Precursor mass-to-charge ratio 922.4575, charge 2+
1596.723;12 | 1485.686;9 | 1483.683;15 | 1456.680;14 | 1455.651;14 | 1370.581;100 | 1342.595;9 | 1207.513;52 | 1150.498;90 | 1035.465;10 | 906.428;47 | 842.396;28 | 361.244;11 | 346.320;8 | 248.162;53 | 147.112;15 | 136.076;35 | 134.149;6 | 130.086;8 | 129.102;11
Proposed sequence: C[+57.0215]KDVTFNNFM[+15.9949]PILTK (80%)
Fragment assignments: 129.102 is y1-H2O, 130.086 is y1-NH3, 147.112 is y1, 248.162 is y2, 361.244 is y3, 1342.595 is a11, 1370.581 is b11, 1483.683 is b12, 1596.723 is b13

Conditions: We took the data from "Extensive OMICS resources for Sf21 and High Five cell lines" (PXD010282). Species in the dataset: Spodoptera frugiperda and Trichoplusia ni. Recorded for this sample: strain: High Five; material: cells; extract: tryptic peptides, high pH reversed-phase prefractionated; method: MaxQuant Andromeda peak list, HCD FTMS. Peptides were generated by digestion with trypsin. Fragments with a clear isotope pattern were recalculated as singly charged ions.